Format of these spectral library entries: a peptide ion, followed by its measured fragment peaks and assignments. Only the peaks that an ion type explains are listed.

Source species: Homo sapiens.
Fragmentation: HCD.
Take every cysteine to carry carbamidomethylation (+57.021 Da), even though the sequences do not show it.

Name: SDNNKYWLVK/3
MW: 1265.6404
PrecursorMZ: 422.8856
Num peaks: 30
129.103 48 y1-H2O
130.087 37 y1-NH3
136.076 100 immonium Y
147.113 60 y1
159.092 28 immonium W
175.072 25 a2
185.165 14 int LV-CO
203.067 24 b2
213.160 5 int LV
228.171 6 y2-H2O
230.077 5 int DN
246.182 37 y2
264.663 5 y4-NH3++
272.176 8 int WL-CO
300.171 12 int WL
322.155 5 int YW-CO
350.150 14 int YW
359.266 27 y3
463.233 9 int YWL
467.266 6 y7-NH3++
475.777 6 y7++
524.284 17 y8-NH3++
532.799 18 y8++
542.218 5 b5-NH3
545.346 32 y4
581.800 11 y9-NH3++
590.312 17 y9++
708.409 30 y5
722.310 8 b6
836.503 10 y6
Posterior probability: 99%